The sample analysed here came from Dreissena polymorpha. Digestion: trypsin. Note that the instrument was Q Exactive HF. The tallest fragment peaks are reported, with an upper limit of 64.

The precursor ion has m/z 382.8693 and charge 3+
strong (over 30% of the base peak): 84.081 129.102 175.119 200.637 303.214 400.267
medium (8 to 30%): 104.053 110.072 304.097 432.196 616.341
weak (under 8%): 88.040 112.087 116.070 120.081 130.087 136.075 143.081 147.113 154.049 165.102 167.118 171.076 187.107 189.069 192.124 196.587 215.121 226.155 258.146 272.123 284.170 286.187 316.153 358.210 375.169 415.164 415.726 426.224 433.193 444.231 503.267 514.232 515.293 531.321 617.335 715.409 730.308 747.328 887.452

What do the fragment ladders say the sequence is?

A neutral mass of 1145.586 Da follows from the precursor at m/z 382.8693 with charge 3+.

y ions read from the C-terminal end; the starting point is water plus a proton (19.018):
y1 175.119: +156.101 = R
y2 303.214: +128.095 = K
y3 400.267: +97.053 = P
y4 515.293: +115.026 = D
y5 616.341: +101.048 = T
y6 715.409: +99.068 = V
y8 887.452: +172.043 = possibly D + G (order not shown)
From: last y ion; to: whole peptide (MH+); difference: 259.14 = possibly K + M (order not shown)

b series, N-terminal residue first, counted from a proton (1.007):
b? 432.196: +431.189 = an unread stretch
b? 747.328: +315.132 = possibly E + W (order not shown)
Interval from the last b ion to the full peptide (MH+ less H2O): 381.25 = an unread stretch

Result: (259.14 Da)(172.043 Da)VTDPKR, incomplete where a mass is shown.

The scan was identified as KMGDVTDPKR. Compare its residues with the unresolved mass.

259.14 Da is KM, whose residues add up to 259.135.
172.043 Da is GD, whose residues add up to 172.048.
Calculated mass 1145.586 Da; observed 1145.586 Da.

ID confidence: confident, 99%
Marked peaks: 84.08 is imm(K-NH3), 88.04 is imm(D), 104.05 is imm(M), 112.09 is imm(R-NH3), 175.12 is y1, 189.07 is int(MG), 192.12 is y3-NH3^2+, 200.64 is y3^2+, 226.16 is int(PK), 272.12 is int(GDV), 286.19 is y2-NH3, 303.21 is y2, 304.10 is int(MGD), 316.15 is int(DVT), 358.21 is y6^2+, 400.27 is y3, 415.16 is b4-NH3, 415.73 is y7^2+, 432.20 is b4, 444.23 is y8^2+, 514.23 is b5-NH3, 515.29 is y4, 616.34 is y5, 715.41 is y6, 730.31 is b7-NH3, 747.33 is b7, 887.45 is y8